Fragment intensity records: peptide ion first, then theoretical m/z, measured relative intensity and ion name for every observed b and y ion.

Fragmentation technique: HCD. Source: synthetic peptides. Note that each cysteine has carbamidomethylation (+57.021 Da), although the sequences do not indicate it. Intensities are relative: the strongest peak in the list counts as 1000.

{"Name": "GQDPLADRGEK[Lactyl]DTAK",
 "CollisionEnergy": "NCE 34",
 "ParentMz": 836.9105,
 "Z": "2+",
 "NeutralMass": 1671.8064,
 "peakList": {"147.11": [498, "y1"], "186.09": [278, "b2"], "218.15": [290, "y2"], "301.11": [207, "b3"], "319.20": [331, "y3"], "434.22": [195, "y4"], "582.29": [82, "b6"], "634.34": [81, "y5"], "686.86": [1000, "y12(2+)"], "744.37": [67, "y13(2+)"], "976.51": [148, "y8"], "1039.48": [70, "b10"], "1162.57": [188, "y10"], "1354.62": [234, "b12"], "1372.71": [204, "y12"], "1455.67": [64, "b13"], "1526.71": [134, "b14"]}}

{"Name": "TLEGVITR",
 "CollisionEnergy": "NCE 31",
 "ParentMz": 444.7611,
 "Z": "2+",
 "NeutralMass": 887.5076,
 "peakList": {"175.12": [109, "y1"], "215.14": [378, "b2"], "244.66": [6, "y4(2+)"], "273.17": [3, "y5(2+)"], "276.17": [72, "y2"], "344.18": [18, "b3"], "389.25": [119, "y3"], "394.24": [8, "y7(2+)"], "401.20": [22, "b4"], "488.32": [41, "y4"], "500.27": [11, "b5"], "545.34": [433, "y5"], "613.36": [1, "b6"], "674.38": [1000, "y6"], "714.40": [1, "b7"], "787.47": [24, "y7"]}}

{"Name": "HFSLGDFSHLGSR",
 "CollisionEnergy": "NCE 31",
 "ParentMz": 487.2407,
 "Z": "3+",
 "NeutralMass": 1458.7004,
 "peakList": {"175.12": [451, "y1"], "271.64": [4, "b5(2+)"], "285.13": [736, "b2"], "285.16": [567, "y5(2+)"], "319.17": [838, "y3"], "328.68": [213, "y6(2+)"], "372.17": [112, "b3"], "402.21": [368, "y7(2+)"], "432.26": [1000, "y4"], "446.20": [20, "b8(2+)"], "485.25": [60, "b4"], "514.73": [89, "b9(2+)"], "542.27": [54, "b5"], "544.78": [159, "y10(2+)"], "569.32": [434, "y5"], "571.27": [58, "b10(2+)"], "588.29": [361, "y11(2+)"], "643.30": [15, "b12(2+)"], "656.35": [280, "y6"], "657.30": [444, "b6"], "661.83": [124, "y12(2+)"], "803.42": [225, "y7"], "804.37": [191, "b7"], "891.40": [167, "b8"], "918.44": [86, "y8"], "975.46": [331, "y9"], "1088.55": [37, "y10"], "1175.58": [26, "y11"]}}

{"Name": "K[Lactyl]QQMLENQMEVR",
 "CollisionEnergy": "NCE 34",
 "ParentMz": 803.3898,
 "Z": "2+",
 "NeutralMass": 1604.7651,
 "peakList": {"175.12": [849, "y1"], "274.19": [285, "y2"], "329.18": [766, "b2"], "403.23": [153, "y3"], "457.24": [418, "b3"], "534.27": [82, "y4"], "662.33": [91, "y5"], "776.37": [339, "y6"], "905.41": [522, "y7"], "1018.50": [643, "y8"], "1149.54": [648, "y9"], "1277.60": [1000, "y10"]}}

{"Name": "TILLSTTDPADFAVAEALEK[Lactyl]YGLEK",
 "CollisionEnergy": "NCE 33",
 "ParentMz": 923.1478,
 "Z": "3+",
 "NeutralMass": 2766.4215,
 "peakList": {"147.11": [1000, "y1"], "215.14": [919, "b2"], "276.16": [138, "y2"], "328.22": [387, "b3"], "446.26": [371, "y4"], "609.32": [393, "y5"], "711.38": [355, "y12(2+)"], "809.44": [330, "y6"], "845.46": [123, "b8"], "938.48": [245, "y7"], "1051.57": [381, "y8"], "1122.60": [242, "y9"], "1251.65": [228, "y10"], "1322.68": [388, "y11"]}}